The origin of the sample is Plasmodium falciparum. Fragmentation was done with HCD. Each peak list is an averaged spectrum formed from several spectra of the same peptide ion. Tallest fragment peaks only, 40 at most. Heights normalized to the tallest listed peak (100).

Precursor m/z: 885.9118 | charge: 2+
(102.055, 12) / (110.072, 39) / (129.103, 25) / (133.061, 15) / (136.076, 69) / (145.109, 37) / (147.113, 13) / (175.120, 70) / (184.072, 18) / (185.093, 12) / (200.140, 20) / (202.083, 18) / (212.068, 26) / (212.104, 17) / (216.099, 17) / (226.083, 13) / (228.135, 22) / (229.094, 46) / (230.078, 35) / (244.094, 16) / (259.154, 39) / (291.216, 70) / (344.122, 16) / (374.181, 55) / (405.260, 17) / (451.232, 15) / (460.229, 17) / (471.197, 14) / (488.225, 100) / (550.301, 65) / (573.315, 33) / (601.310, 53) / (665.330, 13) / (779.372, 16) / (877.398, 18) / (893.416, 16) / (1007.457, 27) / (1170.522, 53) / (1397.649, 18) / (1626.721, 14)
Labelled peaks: imm(E) = 102.06, imm(Y) = 136.08, whole tag = 145.11, y1 = 175.12, internal NI-CO = 200.14, internal DN-CO = 202.08, internal NI = 228.14, internal NN = 229.09, internal DN = 230.08, b1 = 259.15, internal NND = 344.12, b2 = 374.18, y3 = 451.23, a3 = 460.23, b3-NH3 = 471.20, b3 = 488.23, y4 = 550.30, a4 = 573.32, b4 = 601.31, y5 = 665.33, y6 = 779.37, precursor-NH3^2 = 877.40, y7 = 893.42, y8 = 1007.46, y9 = 1170.52, y11 = 1397.65
Suggested sequence: (itraq4)-NDNIYNNNDVFER
Confidence: 99%
Modifications: an iTRAQ 4-plex tag on the N-terminus
Chemical formula: C72[13C]3H111N22[15N]O27
Cleavages seen: 11 of 12
Order not fixed by the main ion series: F11-E12